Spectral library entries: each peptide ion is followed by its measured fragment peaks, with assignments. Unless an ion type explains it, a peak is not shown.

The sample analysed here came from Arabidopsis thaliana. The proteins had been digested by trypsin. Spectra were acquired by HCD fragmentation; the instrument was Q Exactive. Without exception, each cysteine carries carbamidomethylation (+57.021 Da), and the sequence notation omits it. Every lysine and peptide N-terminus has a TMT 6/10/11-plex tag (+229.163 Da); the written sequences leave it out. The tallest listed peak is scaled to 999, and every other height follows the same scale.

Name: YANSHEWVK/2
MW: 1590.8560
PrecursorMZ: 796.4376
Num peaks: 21
110.0726 203 immonium H
230.1716 999 whole tag
365.2414 169 a1
376.2787 610 y1
393.2364 361 b1
464.2742 252 b2
475.3448 319 y2
550.3228 110 a3
578.3194 223 b3
637.3541 75 a4
661.4273 310 y3
665.3497 242 b4
773.4556 114 y4-NH3
787.9327 91 prec-NH3++
790.4763 171 y4
802.4140 210 b5
903.4489 68 a6
927.5262 109 y5
931.4627 265 b6
1089.5474 97 a7
1117.5339 125 b7
Conf.: 90%

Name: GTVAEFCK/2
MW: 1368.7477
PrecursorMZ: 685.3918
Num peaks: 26
120.0829 92 immonium F
133.0454 47 immonium C(cam)
230.1742 999 whole tag
259.2018 43 a1
287.1965 121 b1
360.2502 111 a2
376.2833 300 y1
388.2458 257 b2
459.3224 125 a3
487.3165 260 b3
530.3589 58 a4
536.3148 161 y2
558.3552 251 b4
676.3878 71 prec-H2O++
676.8951 81 prec-H2O++ iso1
683.3848 193 y3
806.4786 65 a6
812.4397 161 y4
834.4703 132 b6
883.4652 192 y5
966.5123 32 a7
982.5272 91 y6
983.5439 43 y6 iso1
994.5001 48 b7
995.4975 54 b7 iso1
1083.5959 32 y7
Conf.: 99%

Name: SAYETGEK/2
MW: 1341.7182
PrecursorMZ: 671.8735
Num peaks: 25
136.0756 39 immonium Y
230.1705 999 whole tag
289.2083 122 a1
317.2023 298 b1
360.2443 131 a2
370.2286 23 b2-H2O
376.2764 315 y1
388.2397 279 b2
505.3231 71 y2
523.3102 83 a3
551.3031 202 b3
562.3408 211 y3
652.3527 87 a4
662.8582 105 prec-H2O++
663.3857 354 y4
680.3471 313 b4
753.4030 20 a5
781.3973 107 b5
792.4320 183 y5
838.4191 61 b6
939.4672 65 a7
940.4568 30 a7 iso1
955.4924 151 y6
967.4600 152 b7
1026.5260 133 y7
Conf.: 99%

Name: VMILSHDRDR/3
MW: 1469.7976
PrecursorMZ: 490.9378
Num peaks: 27
110.0707 999 immonium H
112.0862 82 immonium R-NH3
158.0918 41 y1-NH3
175.1180 483 y1
223.6257 133 y3++
230.1689 581 whole tag
290.1440 58 y2
301.2425 50 a1
329.2368 181 b1
341.1548 56 y5-NH3++
429.2200 52 y3-NH3
460.2840 512 b2
461.2799 66 b2 iso1
484.9347 63 prec-H2O+++
485.2654 93 prec-NH3+++
504.2847 98 b7-H2O++
513.2894 77 b7++
544.2446 95 y4-NH3
545.3597 52 a3
571.7859 74 y9++
573.3608 296 b3
648.8443 103 b9++
681.3043 57 y5-NH3
686.4510 104 b4
768.3350 136 y6-NH3
773.4847 88 b5
881.4233 72 y7-NH3
Conf.: 99%